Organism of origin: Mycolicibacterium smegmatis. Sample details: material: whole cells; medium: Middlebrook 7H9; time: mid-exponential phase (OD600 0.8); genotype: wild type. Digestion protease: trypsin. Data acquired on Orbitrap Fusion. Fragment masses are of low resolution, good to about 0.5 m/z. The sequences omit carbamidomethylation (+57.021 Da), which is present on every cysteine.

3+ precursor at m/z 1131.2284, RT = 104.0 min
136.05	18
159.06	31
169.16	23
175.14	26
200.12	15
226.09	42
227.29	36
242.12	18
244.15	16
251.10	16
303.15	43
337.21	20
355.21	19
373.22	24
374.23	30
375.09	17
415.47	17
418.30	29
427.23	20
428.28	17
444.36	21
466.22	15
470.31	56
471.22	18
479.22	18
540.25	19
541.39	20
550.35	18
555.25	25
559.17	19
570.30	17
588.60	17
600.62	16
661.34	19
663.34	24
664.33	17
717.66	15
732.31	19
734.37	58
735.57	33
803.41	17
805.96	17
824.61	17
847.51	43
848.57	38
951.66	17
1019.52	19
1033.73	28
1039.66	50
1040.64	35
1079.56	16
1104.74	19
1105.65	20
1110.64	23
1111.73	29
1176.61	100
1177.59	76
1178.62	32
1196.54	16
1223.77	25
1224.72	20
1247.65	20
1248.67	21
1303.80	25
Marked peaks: 175.14 y1 +R, 303.15 y3 +GA, 418.30 y4 +D, 661.34 y7 +AGD, 732.31 y8 +A, 803.41 y9 +A, 1079.56 y11 +EF, 540.25 y11^2+, 1176.61 y12 +P, 1247.65 y13 +A, 251.10 b2 +IH, 479.22 b4 +EV, 550.35 b5 +A, 663.34 b6 +L, 734.37 b7 +A, 847.51 b8 +L, 1033.73 b9 +W, 1104.74 b10 +A, 1303.80 b12 +QA, 159.06 imm. W, 735.57 b7 isotope, 1177.59 y12 isotope
Best hit: IHEVALALWAQAPGSLDPQFAPEFAAAGDDGAR (secure)
Theoretical neutral mass: 3390.6633 Da
Precursor error: +0.0 ppm
Share of listed intensity explained: 42%
Backbone bonds with an ion: 18 of 32
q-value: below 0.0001
Protein: Deoxyguanosinetriphosphate triphosphohydrolase-like protein (dgt, O52199)
Protein positions: 367-399
Residues the ladder does not order: I1-H2, E3-V4, Q11-A12, P13-F20, E23-F24, A27-D29, G31-A32